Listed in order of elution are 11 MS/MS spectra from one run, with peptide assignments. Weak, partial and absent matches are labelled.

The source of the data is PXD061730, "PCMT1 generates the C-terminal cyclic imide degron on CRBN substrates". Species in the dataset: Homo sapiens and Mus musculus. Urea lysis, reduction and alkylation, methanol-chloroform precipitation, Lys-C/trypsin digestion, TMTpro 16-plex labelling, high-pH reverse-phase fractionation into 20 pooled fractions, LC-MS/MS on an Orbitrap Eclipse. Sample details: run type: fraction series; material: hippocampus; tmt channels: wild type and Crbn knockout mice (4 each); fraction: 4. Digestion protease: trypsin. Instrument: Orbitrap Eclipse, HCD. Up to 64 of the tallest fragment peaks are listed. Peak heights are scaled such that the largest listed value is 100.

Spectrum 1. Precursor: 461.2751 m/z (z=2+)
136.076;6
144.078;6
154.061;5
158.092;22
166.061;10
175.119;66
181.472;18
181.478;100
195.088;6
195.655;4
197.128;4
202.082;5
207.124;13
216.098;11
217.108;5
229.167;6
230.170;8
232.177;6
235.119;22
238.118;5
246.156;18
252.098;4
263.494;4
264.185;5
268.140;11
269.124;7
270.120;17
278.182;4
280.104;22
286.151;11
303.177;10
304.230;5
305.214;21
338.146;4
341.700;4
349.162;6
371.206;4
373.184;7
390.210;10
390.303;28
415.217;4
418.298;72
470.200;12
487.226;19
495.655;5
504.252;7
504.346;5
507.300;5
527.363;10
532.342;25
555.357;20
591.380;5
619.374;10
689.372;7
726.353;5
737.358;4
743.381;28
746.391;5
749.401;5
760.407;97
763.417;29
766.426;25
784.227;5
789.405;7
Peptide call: unidentified

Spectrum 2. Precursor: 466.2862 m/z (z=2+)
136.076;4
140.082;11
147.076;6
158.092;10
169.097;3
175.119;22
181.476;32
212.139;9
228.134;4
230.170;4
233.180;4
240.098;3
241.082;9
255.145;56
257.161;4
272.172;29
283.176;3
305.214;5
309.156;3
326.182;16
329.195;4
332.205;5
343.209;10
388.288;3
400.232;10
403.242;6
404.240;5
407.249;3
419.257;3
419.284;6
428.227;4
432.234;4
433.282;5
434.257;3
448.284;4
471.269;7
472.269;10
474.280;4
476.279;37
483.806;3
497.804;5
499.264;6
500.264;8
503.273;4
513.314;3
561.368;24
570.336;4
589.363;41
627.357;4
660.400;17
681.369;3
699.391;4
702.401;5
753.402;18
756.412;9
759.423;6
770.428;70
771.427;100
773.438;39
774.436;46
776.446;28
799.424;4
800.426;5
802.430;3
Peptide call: [+304.2071]-GGGIAPR, 80%
Assigned peaks: y1-NH3 158.092, y1 175.119, GGI internal 228.134, y2-NH3 255.145, y5++ 257.161, y2 272.172, tag ion 305.214, y3-NH3 326.182, y3 343.209, b2 419.257, a3 448.284, b3 476.279, y5 513.314, a4 561.368, y6 570.336, b4 589.363, b5 660.400

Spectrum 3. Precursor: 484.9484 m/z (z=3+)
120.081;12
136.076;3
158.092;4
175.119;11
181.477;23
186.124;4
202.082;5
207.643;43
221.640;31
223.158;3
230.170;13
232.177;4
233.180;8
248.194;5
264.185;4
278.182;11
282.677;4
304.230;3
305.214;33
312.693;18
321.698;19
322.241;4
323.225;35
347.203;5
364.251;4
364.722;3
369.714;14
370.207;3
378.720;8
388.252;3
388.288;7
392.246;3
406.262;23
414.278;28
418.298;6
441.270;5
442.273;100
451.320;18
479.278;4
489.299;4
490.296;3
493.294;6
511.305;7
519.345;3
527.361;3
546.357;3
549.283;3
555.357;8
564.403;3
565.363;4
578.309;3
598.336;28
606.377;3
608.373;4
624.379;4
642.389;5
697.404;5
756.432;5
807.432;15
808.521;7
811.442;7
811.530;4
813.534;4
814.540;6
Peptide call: unidentified

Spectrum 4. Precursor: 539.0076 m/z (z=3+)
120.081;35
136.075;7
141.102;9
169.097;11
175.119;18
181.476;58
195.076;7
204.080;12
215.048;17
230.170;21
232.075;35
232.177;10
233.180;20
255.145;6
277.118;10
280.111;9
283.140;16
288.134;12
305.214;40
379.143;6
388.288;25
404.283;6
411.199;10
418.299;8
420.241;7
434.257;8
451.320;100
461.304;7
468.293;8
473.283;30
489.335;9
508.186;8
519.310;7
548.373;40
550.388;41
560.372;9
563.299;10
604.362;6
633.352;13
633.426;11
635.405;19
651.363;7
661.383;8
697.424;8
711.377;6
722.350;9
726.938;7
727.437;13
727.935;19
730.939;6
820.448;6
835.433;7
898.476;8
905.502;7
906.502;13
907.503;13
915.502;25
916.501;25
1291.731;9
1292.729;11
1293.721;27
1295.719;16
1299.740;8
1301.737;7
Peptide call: no confident match

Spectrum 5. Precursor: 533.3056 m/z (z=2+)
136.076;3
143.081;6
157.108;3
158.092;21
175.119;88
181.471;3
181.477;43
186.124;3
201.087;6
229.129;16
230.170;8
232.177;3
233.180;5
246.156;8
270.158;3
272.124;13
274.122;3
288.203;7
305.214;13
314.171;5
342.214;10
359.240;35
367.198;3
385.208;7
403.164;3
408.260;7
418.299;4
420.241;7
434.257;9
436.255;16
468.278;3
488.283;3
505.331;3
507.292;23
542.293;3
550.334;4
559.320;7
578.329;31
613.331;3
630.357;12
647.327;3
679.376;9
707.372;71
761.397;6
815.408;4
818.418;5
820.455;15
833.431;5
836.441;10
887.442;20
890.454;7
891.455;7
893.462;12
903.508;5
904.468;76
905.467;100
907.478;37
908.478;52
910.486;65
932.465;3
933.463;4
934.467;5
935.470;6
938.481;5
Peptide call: [+304.2071]-MAAELAR, 95%
Assigned peaks: y1-H2O 157.108, y1-NH3 158.092, y1 175.119, y2-NH3 229.129, y2 246.156, AAE internal 272.124, tag ion 305.214, AEL internal 314.171, y3-NH3 342.214, y3 359.240, AAEL internal 385.208, a1 408.260, b1 436.255, y4 488.283, b2 507.292, y5-NH3 542.293, a3 550.334, y5 559.320, b3 578.329, y6-NH3 613.331, y6 630.357, a4 679.376, b4 707.372, b5 820.455

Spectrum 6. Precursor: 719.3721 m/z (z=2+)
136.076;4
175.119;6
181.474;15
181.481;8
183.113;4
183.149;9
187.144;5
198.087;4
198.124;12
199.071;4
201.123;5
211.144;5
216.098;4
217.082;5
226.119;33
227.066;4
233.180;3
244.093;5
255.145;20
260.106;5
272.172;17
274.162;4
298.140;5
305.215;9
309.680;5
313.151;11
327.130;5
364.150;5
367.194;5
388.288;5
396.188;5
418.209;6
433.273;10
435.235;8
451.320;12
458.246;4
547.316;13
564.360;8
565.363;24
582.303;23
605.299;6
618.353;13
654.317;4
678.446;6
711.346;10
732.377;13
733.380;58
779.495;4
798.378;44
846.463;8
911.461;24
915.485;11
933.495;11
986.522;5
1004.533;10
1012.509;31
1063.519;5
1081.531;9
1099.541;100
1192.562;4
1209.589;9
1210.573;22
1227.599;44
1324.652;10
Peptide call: unassigned
Some peaks fit a peptide that may have been co-isolated: [+304.2071]-QNADISAMQDTINK[+304.2071] [z=3] - y1 451.320, b2 547.316, y2 565.363, b3 618.353, y3 678.446, b4 733.380, y4 779.495, b5 846.463, b6 933.495, b7 1004.533

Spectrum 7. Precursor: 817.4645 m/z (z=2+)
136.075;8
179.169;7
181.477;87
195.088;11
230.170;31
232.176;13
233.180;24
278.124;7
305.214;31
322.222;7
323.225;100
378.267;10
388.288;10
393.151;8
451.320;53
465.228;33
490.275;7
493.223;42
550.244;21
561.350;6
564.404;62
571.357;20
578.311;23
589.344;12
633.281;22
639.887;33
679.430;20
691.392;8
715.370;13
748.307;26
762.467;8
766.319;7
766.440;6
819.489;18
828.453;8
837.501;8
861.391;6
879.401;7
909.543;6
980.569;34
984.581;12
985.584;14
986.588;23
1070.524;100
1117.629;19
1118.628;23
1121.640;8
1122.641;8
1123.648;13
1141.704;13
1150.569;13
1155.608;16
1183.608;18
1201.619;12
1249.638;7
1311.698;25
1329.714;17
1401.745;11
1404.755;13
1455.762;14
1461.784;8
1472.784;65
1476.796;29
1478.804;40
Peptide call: none found

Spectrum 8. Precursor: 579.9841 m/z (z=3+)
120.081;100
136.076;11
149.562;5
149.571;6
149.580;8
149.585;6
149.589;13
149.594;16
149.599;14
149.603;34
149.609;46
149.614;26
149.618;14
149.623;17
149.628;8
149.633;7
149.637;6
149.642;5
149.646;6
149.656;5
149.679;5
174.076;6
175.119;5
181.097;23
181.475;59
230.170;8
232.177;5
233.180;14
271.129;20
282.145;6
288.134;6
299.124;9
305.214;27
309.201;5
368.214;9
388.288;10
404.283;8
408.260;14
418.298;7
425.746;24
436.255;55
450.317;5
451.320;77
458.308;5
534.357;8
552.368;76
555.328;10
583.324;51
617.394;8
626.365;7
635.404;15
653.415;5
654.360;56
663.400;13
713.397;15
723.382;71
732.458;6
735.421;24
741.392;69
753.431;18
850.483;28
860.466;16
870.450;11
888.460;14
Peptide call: unassigned

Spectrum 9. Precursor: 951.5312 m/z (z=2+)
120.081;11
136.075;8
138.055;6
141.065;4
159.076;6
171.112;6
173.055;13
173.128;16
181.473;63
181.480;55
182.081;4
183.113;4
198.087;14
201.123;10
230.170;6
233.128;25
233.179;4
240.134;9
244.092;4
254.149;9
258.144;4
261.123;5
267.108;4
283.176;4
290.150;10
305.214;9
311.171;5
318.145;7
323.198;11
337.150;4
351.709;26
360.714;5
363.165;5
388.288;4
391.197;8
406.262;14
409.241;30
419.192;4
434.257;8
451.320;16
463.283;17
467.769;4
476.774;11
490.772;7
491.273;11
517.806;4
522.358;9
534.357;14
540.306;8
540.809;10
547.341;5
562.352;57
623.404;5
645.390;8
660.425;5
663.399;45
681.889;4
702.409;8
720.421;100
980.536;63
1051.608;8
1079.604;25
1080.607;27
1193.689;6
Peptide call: unassigned

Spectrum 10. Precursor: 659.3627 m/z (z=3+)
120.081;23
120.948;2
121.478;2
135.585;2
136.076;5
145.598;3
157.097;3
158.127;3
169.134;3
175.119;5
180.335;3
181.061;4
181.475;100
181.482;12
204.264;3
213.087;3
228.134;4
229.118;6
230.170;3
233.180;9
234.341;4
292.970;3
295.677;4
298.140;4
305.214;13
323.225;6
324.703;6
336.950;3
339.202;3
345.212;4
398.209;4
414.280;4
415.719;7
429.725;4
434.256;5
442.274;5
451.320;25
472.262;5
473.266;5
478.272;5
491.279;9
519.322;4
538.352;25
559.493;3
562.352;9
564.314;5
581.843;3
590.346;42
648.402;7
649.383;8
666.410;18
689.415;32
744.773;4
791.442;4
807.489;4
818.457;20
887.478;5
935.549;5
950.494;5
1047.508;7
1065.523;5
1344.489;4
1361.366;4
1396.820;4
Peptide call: not identified

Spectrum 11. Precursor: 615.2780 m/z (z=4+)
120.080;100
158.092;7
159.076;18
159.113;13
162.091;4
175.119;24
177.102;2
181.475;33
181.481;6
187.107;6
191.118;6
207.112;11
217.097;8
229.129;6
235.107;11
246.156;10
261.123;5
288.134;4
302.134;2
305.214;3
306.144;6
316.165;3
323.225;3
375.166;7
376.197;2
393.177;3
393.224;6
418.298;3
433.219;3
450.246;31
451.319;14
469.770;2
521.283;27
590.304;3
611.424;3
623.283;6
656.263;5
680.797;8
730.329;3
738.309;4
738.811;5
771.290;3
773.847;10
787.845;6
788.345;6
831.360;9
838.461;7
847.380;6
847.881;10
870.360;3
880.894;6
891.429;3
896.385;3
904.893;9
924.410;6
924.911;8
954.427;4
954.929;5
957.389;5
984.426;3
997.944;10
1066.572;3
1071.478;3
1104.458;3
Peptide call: no peptide assigned